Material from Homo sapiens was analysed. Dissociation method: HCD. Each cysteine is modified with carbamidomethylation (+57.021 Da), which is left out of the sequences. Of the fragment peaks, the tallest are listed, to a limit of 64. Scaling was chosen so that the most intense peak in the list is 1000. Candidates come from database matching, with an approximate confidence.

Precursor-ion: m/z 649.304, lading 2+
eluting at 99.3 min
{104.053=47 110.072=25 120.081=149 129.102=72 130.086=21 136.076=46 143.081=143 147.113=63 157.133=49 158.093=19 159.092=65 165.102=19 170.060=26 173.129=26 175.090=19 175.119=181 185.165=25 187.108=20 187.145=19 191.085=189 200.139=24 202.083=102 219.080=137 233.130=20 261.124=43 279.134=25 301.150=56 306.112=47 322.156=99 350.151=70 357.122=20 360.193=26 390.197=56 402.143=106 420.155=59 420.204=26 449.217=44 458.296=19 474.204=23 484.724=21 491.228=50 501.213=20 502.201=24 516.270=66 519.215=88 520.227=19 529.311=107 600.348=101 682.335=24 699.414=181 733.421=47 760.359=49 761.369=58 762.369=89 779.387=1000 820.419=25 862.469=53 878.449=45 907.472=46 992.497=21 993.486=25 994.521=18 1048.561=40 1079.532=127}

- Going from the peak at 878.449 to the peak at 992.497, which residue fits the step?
  A residue mass of 114.043, that of asparagine (N), matches the observed gap of 114.048.

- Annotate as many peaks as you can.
  * 175.119 = y(1) +R
* 420.204 = y(3) +MN
* 682.335 = y(5) +YV
* 779.387 = y(6) +P
* 390.197 = y(6)^2
* 878.449 = y(7) +V
* 992.497 = y(8) +N
* 1079.532 = y(9) +S
* 219.080 = b(2) +SM
* 306.112 = b(3) +S
* 420.155 = b(4) +N
* 158.093 = y(1)-NH3
* 402.143 = b(4)-H2O
* 501.213 = b(5)-H2O
* 502.201 = b(5)-NH3
* 191.085 = a(2)
* 202.083 = SN internal
* 233.130 = PY-CO internal
* 261.124 = PY internal
* 301.150 = SNV internal
* 360.193 = VPY internal
* 104.053 = immonium M
* 136.076 = immonium Y

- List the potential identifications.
  SMSNVPYVMNR
Estimated confidence: 99%
Next best: none

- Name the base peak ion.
  m/z 779.387 represents y(6), namely the last 6 residues (PYVMNR), charge 1+.